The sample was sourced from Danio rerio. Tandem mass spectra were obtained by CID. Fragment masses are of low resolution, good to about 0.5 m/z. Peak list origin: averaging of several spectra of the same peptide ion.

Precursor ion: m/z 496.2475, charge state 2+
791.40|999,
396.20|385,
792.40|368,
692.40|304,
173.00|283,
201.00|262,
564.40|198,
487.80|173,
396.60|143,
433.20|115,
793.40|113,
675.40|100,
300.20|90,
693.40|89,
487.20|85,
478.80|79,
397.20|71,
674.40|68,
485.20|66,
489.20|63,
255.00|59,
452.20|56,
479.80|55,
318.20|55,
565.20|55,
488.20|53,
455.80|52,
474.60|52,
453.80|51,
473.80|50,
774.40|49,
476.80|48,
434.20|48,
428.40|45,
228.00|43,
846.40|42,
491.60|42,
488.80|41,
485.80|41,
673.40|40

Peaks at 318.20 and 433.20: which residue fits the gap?
A difference of 115.00 is observed; it matches aspartate (D), residue mass 115.03.

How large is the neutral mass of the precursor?
Multiplying (m/z − 1.00728) by 2 gives a neutral mass of 990.480 Da.

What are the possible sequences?
TVVQMDGNK
Chance of being right: 0.99

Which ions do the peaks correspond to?
mz,ion
791.40,y7
396.20,y7++
792.40,y7 iso1
692.40,y6
201.00,b2
564.40,y5
433.20,y4
300.20,b3
693.40,y6 iso1
487.20,prec-H2O++
318.20,y3
774.40,y7-NH3
428.40,b4

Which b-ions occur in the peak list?
b2, b3 and b4.

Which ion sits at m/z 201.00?
The identity of the m/z 201.00 peak is b2: the first 2 residues (TV), charge 1+.

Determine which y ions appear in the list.
y3, y4, y5, y6 and y7.

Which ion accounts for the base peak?
The peak at m/z 791.40 is the ion y7, which here means the last 7 residues (VQMDGNK), charge 1+.